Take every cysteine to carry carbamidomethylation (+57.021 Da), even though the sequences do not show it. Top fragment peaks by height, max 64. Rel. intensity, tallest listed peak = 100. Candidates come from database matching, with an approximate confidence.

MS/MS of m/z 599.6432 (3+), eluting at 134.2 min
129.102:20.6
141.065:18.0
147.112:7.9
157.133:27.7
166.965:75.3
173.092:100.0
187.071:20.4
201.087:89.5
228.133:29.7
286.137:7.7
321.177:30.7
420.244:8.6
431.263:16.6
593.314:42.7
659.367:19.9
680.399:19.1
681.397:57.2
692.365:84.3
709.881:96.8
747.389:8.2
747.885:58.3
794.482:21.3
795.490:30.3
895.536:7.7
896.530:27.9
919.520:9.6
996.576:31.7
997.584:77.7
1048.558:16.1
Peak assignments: y1 = 147.112 | y4 = 431.263 | y6 = 659.367 | y8 = 919.520 | y9 = 1048.558 | y10^2+ = 593.314 | y12^2+ = 692.365 | b2 = 187.071 | b3 = 286.137 | y1-H2O = 129.102 | y13-H2O^2+ = 747.389 | y13-NH3^2+ = 747.885
Matches:
#1 ADVQPTHEFILDNGLK [high]
Modified residues: none | Formula: C80H125N21O26 | Calculated mass: 1795.9105 Da | Precursor mass error: -1.5 ppm | Share of listed intensity explained: 29% | Bonds covered: 9 of 15 | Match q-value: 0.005 | Protein's organism: Pseudomonas putida | Precursor neutral mass: 1795.908 Da | Peptide ends: one end was not made by the enzyme

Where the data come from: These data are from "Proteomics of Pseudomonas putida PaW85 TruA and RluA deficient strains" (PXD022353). Sample organism: Pseudomonas putida KT2440. The sample: strain: PaW85 (KT2440 isogenic); material: whole cells; genotype: rluA deletion; medium: M9 glucose + casamino acids; time: mid-log phase. Enzymatic digestion was performed using trypsin. Mass spectrometer: LTQ Orbitrap XL.